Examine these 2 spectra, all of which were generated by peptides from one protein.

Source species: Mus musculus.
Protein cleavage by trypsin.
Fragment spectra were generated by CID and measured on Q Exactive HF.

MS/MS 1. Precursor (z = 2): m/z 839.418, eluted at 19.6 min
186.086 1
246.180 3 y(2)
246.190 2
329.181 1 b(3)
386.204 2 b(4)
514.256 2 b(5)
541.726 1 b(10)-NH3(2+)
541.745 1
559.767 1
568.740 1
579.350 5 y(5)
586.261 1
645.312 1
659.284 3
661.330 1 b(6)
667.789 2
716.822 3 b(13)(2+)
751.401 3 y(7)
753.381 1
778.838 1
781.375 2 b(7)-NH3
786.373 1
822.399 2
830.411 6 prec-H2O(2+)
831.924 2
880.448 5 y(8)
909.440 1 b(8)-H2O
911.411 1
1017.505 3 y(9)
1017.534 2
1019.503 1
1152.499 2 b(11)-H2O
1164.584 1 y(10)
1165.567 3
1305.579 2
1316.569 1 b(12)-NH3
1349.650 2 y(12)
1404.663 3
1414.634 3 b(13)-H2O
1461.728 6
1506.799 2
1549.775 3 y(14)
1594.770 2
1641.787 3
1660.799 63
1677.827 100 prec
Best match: QSIGQFHEGDAYVVK
Confidence: confident

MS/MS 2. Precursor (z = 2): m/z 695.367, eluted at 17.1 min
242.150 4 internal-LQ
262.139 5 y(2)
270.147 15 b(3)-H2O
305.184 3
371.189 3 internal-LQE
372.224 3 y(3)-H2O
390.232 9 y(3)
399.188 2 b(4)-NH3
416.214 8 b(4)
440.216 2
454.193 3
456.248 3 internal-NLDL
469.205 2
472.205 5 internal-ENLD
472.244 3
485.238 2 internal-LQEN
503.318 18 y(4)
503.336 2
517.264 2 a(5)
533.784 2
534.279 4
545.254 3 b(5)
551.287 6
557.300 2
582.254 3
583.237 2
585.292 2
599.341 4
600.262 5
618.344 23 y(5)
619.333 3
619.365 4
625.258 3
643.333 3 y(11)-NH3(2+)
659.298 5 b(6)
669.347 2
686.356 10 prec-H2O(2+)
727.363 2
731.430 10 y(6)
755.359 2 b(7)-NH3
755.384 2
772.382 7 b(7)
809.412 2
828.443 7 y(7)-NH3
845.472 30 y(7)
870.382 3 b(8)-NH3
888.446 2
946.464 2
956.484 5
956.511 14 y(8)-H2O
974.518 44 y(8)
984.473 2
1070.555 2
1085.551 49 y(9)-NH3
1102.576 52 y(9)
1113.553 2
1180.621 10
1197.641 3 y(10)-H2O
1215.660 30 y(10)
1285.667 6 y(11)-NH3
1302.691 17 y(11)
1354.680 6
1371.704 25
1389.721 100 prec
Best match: SSLQENLDLKDK
Confidence: confident

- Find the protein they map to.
  Supervillin (Svil, Q8K4L3).